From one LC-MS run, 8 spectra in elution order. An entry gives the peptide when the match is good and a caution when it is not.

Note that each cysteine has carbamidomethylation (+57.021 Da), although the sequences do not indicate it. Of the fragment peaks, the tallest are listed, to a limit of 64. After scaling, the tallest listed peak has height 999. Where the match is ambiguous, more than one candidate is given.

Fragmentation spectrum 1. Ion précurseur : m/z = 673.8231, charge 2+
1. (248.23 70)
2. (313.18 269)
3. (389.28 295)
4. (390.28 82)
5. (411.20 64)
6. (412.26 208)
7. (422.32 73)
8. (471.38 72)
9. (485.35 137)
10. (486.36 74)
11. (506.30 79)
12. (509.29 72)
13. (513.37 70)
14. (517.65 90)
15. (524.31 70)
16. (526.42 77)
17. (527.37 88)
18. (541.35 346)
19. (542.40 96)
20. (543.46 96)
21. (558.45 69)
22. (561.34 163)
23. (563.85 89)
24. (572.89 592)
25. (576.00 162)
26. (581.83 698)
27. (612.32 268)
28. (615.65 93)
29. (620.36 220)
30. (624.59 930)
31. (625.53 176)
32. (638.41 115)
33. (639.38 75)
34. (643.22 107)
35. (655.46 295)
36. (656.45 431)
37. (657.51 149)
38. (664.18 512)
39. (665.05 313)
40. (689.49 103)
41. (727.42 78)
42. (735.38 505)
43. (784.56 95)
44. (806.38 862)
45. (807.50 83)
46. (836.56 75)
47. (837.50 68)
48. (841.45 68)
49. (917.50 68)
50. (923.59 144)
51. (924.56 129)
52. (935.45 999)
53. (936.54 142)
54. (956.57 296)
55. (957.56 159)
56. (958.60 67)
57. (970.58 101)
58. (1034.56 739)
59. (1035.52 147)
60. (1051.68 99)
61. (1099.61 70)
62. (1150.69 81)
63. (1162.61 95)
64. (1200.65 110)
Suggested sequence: ALQVEADNEQ[Deamidated]TK
Match probability: 98%
PTMs: deamidation on Q10
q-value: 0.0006
Measured neutral mass: 1345.632 Da
Peak annotations: 248.23: y2, 506.30: y4, 620.36: y5, 735.38: y6, 806.38: y7, 935.45: y8, 1034.56: y9, 1162.61: y10, 581.83: y10++, 638.41: y11++, 313.18: b3, 412.26: b4, 541.35: b5, 612.32: b6, 727.42: b7, 841.45: b8, 970.58: b9, 1099.61: b10, 1200.65: b11, 917.50: y8-H2O, 524.31: b5-NH3, 513.37: a5, 542.40: b5 isotope, 807.50: y7 isotope, 936.54: y8 isotope, 1035.52: y9 isotope

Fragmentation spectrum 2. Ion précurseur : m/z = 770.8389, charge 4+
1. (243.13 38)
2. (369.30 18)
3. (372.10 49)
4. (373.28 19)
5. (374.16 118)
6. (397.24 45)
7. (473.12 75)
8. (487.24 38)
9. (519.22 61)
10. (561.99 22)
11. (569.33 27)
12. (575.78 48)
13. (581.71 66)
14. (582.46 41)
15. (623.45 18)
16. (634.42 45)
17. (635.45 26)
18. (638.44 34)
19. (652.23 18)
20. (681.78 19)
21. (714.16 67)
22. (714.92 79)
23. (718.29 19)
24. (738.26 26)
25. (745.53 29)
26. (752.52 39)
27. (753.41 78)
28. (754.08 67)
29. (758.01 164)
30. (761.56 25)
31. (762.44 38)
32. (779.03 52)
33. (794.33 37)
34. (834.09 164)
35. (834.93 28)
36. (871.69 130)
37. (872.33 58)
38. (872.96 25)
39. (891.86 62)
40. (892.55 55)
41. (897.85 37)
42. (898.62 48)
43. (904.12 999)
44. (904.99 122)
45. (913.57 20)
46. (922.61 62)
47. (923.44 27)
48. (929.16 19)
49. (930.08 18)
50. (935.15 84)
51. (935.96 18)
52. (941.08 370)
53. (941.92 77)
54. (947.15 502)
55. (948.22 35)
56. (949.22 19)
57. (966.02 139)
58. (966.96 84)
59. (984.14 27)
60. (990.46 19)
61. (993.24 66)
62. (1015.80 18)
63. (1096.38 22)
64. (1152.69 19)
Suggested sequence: NQEPLPKEDVSTWECTKEDCN[Deamidated]GWTR
Match probability: 95%
PTMs: deamidation on N21
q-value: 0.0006
Measured neutral mass: 3079.326 Da
Peak annotations: 519.22: y4, 794.33: y6, 779.03: y12++, 922.61: y14++, 966.02: y15++, 834.09: y20+++, 904.12: y22+++, 947.15: y23+++, 243.13: b2, 372.10: b3, 871.69: y21+++ or y13++

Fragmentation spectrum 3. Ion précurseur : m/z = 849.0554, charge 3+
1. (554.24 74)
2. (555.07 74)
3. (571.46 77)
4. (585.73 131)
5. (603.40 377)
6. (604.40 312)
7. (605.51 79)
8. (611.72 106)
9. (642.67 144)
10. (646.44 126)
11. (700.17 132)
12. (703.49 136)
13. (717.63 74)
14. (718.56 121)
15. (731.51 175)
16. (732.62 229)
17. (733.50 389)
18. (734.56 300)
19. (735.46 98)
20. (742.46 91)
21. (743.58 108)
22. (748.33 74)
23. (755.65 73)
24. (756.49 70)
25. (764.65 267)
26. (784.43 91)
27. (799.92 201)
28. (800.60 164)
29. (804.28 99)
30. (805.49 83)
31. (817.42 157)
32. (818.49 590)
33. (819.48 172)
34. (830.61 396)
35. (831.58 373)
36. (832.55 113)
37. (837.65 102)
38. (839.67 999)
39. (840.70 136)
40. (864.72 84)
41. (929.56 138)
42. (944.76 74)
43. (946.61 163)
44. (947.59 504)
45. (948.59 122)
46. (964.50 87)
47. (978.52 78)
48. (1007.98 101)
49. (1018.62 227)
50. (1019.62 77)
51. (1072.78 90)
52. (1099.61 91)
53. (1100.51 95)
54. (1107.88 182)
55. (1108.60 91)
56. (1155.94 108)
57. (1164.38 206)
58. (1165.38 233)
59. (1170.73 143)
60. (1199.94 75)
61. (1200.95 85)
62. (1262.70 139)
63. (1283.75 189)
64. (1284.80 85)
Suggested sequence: MYLERENYAIDEAEN[Deamidated]GDEAIAK
Match probability: 95%
PTMs: deamidation on N15
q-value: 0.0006
Measured neutral mass: 2544.144 Da
Peak annotations: 646.44: y6, 703.49: y7, 818.49: y8, 947.59: y9, 1018.62: y10, 1262.70: y12, 1099.61: b8, 1170.73: b9, 1283.75: b10, 642.67: b10++, 700.17: b11++, 764.65: b12++, 864.72: b14++, 1007.98: b17++, 1072.78: b18++, 929.56: y9-H2O, 755.65: b12-H2O++, 819.48: y8 isotope, 948.59: y9 isotope, 1019.62: y10 isotope, 1284.80: b10 isotope

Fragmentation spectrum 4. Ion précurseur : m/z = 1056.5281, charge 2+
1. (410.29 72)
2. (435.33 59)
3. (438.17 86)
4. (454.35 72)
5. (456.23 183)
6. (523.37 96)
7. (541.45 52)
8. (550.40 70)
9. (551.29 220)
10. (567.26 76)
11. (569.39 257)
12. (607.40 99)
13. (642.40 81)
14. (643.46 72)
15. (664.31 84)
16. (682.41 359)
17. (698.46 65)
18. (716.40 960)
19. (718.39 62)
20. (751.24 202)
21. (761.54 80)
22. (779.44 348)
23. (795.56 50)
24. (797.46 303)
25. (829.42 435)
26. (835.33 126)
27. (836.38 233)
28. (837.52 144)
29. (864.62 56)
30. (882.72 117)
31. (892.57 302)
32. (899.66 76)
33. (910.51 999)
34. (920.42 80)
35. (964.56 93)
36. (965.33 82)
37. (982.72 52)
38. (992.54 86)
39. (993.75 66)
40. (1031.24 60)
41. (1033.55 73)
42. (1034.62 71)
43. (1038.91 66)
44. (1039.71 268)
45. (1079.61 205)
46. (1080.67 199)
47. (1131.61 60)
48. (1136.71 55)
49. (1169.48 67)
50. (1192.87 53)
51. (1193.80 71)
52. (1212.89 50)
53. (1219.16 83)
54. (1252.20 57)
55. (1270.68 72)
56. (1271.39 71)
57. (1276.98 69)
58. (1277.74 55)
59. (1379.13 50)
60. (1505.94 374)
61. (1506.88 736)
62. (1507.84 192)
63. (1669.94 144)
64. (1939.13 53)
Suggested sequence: LAMQYPSEISGVTNADFLR
Match probability: 90%
PTMs: none
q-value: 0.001
Measured neutral mass: 2111.042 Da
Cleavage: one end was not made by the enzyme
Peak annotations: 435.33: y3, 550.40: y4, 836.38: y7, 992.54: y9, 1079.61: y10, 1192.87: y11, 1505.94: y14, 835.33: y15++, 964.56: y17++, 607.40: b5, 920.42: b8, 1033.55: b9, 718.39: y6-NH3, 892.57: a8, 837.52: y7 isotope

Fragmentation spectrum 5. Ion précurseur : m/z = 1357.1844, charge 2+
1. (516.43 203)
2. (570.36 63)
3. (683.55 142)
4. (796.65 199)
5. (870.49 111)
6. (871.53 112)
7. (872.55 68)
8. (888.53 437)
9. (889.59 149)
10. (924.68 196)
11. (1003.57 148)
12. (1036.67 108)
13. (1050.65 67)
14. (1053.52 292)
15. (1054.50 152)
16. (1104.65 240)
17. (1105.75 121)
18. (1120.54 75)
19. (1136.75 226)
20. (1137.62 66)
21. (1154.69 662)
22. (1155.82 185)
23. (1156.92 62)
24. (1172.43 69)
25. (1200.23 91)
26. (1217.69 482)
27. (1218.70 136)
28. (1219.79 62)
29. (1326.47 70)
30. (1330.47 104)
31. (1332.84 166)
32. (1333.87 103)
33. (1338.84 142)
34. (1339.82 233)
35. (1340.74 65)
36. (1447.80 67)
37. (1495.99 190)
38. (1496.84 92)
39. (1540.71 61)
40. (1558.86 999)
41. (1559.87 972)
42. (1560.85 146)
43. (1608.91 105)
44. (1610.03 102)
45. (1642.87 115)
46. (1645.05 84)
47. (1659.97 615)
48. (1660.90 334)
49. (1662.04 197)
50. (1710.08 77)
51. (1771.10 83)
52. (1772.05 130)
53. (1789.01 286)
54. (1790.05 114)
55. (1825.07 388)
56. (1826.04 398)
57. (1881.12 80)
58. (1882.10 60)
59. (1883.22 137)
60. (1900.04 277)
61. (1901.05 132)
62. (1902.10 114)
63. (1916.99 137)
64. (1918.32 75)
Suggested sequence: KQIAELLQETPEDITDQEDLLDR with an M+1 precursor
Match probability: 99%
PTMs: none
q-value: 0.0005
Measured neutral mass: 2712.354 Da (M+1 peak)
Peak annotations: 516.43: y4, 888.53: y7, 1003.57: y8, 1104.65: y9, 1217.69: y10, 1332.84: y11, 1558.86: y13, 1659.97: y14, 1789.01: y15, 1916.99: y16, 1172.43: y20++, 570.36: b5, 683.55: b6, 796.65: b7, 924.68: b8, 1154.69: b10, 1495.99: b13, 1608.91: b14, 1710.08: b15, 1825.07: b16, 870.49: y7-H2O, 871.53: y7-NH3, 1540.71: y13-H2O, 1642.87: y14-NH3, 1900.04: y16-NH3, 1036.67: b9-NH3, 1136.75: b10-H2O, 872.55: y7-NH3 isotope, 889.59: y7 isotope, 1105.75: y9 isotope, 1155.82: b10 isotope, 1218.70: y10 isotope, 1333.87: y11 isotope, 1496.84: b13 isotope, 1559.87: y13 isotope, 1610.03: b14 isotope, 1660.90: y14 isotope, 1790.05: y15 isotope, 1826.04: b16 isotope, 1901.05: y16-NH3 isotope

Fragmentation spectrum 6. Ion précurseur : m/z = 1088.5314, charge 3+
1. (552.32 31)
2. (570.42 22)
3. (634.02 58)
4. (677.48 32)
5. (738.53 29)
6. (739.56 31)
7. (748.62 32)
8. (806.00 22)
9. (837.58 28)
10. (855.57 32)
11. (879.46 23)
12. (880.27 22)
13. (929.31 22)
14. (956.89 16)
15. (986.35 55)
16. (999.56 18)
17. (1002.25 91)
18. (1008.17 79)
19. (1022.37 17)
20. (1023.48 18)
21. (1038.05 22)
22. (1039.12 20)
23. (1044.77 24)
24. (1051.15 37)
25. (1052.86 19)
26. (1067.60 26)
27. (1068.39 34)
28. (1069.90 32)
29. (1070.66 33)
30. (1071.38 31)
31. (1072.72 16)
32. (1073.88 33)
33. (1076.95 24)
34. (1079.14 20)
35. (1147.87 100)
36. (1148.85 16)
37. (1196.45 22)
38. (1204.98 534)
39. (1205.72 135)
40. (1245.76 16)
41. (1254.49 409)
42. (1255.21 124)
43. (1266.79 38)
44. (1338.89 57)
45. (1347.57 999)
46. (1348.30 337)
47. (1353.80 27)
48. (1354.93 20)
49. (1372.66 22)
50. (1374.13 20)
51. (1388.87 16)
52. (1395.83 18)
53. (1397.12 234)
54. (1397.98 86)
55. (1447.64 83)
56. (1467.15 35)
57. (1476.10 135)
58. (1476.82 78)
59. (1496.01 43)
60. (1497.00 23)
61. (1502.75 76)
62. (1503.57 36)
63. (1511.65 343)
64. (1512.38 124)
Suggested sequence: LQAGTVWVN[Deamidated]CYNVFDAASPFGGYKQSGLGR
Match probability: 45%
Other candidates: LQAGTVWVNCYN[Deamidated]VFDAASPFGGYKQSGLGR - 45%
Measured neutral mass: 3262.572 Da
Peak annotations (best match): 1266.79: y12, 634.02: y12++, 1353.80: y13, 677.48: y13++, 748.62: y15++, 806.00: y16++, 879.46: y17++, 1067.60: y20++, 1147.87: y21++, 1204.98: y22++, 1254.49: y23++, 1347.57: y24++, 1397.12: y25++, 1447.64: y26++, 1476.10: y27++, 1511.65: y28++, 570.42: b6, 855.57: b8, 1002.25: y28-H2O+++, 552.32: b6-H2O, 1354.93: y13 isotope

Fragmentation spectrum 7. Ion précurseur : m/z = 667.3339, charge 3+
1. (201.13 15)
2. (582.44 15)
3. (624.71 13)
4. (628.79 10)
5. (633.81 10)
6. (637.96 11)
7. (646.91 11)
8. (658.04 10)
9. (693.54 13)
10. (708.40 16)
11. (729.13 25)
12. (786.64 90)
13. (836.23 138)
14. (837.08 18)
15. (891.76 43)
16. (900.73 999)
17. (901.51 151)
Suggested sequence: TVEVDAETFKTALDDAFK
Match probability: 90%
PTMs: none
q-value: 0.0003
Measured neutral mass: 1998.980 Da
Cleavage: one end was not made by the enzyme
Peak annotations: 729.13: y13++, 786.64: y14++, 836.23: y15++, 900.73: y16++, 201.13: b2

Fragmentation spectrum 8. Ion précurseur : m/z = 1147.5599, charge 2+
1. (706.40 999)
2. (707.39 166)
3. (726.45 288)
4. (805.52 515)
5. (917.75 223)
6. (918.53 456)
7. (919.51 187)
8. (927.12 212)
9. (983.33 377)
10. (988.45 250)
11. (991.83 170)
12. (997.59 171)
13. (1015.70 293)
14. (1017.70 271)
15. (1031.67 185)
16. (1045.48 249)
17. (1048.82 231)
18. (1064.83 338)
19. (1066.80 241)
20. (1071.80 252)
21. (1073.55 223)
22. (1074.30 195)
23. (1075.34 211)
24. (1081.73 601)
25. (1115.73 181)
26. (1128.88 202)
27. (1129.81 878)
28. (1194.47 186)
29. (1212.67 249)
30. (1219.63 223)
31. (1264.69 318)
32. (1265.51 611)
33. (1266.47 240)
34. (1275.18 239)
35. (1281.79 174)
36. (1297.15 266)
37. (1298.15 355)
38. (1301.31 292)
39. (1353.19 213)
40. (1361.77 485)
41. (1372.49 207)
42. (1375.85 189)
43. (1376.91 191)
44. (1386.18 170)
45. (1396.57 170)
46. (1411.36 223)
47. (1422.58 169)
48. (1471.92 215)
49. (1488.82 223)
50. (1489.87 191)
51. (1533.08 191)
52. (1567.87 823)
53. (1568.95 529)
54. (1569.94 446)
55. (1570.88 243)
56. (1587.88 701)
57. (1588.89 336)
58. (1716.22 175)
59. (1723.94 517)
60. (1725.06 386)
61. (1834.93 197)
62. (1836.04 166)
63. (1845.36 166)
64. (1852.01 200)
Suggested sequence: GSALLQGVGNDAEYIVKQMNGE with an M+1 precursor
Match probability: 99%
PTMs: none
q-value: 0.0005
Measured neutral mass: 2293.105 Da (M+1 peak)
Peak annotations: 706.40: y6, 805.52: y7, 918.53: y8, 1081.73: y9, 1281.79: y11, 1567.87: y14, 1723.94: y16, 1852.01: y17, 983.33: y18++, 1075.34: y20++, 726.45: b8, 1212.67: b13, 1375.85: b14, 1488.82: b15, 1587.88: b16, 1264.69: y11-NH3, 1834.93: y17-NH3, 707.39: y6 isotope, 919.51: y8 isotope, 1376.91: b14 isotope, 1489.87: b15 isotope, 1568.95: y14 isotope, 1588.89: b16 isotope, 1725.06: y16 isotope, 1836.04: y17-NH3 isotope

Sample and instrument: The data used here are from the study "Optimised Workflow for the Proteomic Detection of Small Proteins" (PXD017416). Sample from Bacillus subtilis subsp. subtilis str. 168. Experimental condition: strain: 168 trp+; material: cells (intracellular proteins); extract: Arg-C digest; method: LTQ Orbitrap Elite, CID. Ions fragmented via CID. The fragment scans are low resolution (about ±0.5 m/z).